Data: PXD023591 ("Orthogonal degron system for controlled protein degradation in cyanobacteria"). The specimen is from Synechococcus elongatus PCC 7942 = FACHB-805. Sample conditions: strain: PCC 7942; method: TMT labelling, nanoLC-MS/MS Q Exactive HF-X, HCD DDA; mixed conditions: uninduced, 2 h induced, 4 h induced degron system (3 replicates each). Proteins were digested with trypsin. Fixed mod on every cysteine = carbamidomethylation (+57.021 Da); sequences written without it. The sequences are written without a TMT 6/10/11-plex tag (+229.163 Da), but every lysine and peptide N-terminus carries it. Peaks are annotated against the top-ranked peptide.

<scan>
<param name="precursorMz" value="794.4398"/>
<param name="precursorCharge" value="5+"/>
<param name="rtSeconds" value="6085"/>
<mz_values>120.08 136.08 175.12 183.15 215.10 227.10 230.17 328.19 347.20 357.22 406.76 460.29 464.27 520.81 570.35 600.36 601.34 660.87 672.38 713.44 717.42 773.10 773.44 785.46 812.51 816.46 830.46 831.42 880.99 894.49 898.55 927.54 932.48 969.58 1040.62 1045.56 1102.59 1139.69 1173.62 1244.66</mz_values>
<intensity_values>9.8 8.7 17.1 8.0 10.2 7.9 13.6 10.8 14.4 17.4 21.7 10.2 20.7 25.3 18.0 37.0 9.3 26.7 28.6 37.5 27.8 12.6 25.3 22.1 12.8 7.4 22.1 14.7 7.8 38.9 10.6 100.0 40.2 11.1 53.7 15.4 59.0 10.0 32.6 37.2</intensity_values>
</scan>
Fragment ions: 175.12 -> y1 +R; 601.34 -> y5; 672.38 -> y6 +A; 785.46 -> y7 +L; 898.55 -> y8 +L; 969.58 -> y9 +A; 1040.62 -> y10 +A; 520.81 -> y10 2+; 660.87 -> b9 2+; 717.42 -> b10 2+ +L; 830.46 -> b12 2+ +PE; 894.49 -> b13 2+ +Q; 136.08 -> immonium Y; 230.17 -> cleaved tag
Possible identities:
1) TVLTIYREDLPEQPLTQTTDAAEIAALLAQQGLR [90%]
Modifications: only the fixed ones | Elemental formula: C172[13C]4H292N45[15N]O57 | Calculated mass: 3967.1469 Da | Error: +4.0 ppm | Intensity explained: 35% | Bonds covered: 11 of 33 | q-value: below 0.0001 | From protein: Acireductone dioxygenase (mtnD, Q31QM9) | Residues whose order the peaks leave open: T1-D9, P11-E12, P14-I24, Q30-L33
Apparently also in the isolation window: ELQIVDLVAAGLTNQEIATR (3+), giving 347.20 -> y3; 460.29 -> y4; 600.36 -> b3; 713.44 -> b4; 812.51 -> b5; 927.54 -> b6; 932.48 -> y8; 1045.56 -> y9; 1102.59 -> y10; 1139.69 -> b8; 1173.62 -> y11; 1244.66 -> y12